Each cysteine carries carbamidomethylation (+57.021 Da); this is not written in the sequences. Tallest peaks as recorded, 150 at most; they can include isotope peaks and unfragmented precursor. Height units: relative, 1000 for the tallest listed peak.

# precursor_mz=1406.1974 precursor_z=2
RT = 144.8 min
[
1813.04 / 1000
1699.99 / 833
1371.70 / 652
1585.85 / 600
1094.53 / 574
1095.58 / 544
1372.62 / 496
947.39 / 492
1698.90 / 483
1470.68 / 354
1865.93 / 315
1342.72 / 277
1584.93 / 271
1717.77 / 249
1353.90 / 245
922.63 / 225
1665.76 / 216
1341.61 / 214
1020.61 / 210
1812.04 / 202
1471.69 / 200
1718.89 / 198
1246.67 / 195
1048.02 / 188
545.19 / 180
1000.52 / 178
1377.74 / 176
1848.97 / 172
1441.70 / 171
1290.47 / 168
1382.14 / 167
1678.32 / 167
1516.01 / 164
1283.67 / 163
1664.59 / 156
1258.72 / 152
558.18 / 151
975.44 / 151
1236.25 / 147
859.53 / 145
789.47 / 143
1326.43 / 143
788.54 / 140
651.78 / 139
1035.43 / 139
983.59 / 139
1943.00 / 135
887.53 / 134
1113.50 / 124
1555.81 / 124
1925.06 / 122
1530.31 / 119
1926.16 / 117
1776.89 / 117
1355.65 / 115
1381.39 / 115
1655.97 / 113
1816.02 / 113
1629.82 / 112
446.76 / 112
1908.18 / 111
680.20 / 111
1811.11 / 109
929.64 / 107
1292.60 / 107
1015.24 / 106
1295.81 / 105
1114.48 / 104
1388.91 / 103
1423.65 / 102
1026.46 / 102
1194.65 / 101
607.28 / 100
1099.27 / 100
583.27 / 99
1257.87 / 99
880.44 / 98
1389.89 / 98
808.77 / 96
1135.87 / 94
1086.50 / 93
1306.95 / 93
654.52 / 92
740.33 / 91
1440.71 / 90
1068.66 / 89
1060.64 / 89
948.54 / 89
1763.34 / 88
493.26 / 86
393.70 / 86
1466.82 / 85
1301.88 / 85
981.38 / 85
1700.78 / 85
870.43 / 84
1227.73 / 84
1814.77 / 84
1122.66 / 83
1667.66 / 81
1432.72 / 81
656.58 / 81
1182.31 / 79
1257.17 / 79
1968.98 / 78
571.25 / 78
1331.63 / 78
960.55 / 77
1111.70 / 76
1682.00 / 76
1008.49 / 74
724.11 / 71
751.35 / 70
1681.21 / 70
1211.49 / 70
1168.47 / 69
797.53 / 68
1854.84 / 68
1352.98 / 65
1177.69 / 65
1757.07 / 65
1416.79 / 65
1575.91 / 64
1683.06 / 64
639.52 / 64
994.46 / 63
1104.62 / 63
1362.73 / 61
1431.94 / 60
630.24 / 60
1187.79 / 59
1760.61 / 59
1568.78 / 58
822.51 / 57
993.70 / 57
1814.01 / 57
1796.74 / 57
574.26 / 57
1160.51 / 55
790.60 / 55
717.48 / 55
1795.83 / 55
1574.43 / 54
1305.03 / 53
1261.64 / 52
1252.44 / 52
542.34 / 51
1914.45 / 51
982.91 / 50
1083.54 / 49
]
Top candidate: ATEEQAQELLNNVNYFGTMLVYAGK(+8)
Probability correct: 0.90
Modifications: a heavy SILAC label on K25
Backbone bonds with an ion: 11 of 24
Protein's organism: Staphylococcus aureus
Measured neutral mass: 2810.380 Da
Fragment assignments:
  1371.70 y12
  1094.53 y10
  1372.62 y12 13C
  947.39 y9
  1698.90 y15
  1470.68 y13
  1584.93 y14
  1717.77 b15
  1341.61 b12
  1812.04 y16
  1471.69 y13 13C
  1718.89 b15 13C
  545.19 y5
  1000.52 b9
  789.47 y7
  887.53 b8
  1113.50 b10
  1925.06 y17
  1926.16 y17 13C
  1114.48 b10 13C
  1423.65 b13-NH3
  740.33 b7-H2O
  1440.71 b13
  948.54 y9 13C
  870.43 b8-NH3
  1227.73 b11
  630.24 b6
  790.60 y7 13C
  542.34 b5-NH3

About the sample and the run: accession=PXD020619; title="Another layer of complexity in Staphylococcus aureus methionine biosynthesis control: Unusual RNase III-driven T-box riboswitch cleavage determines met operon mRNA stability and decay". The material is from Staphylococcus aureus subsp. aureus str. Newman. Digestion of the proteins employed trypsin. The spectra were recorded with CID fragmentation. Fragments were measured at unit resolution, so match them within 0.5 m/z.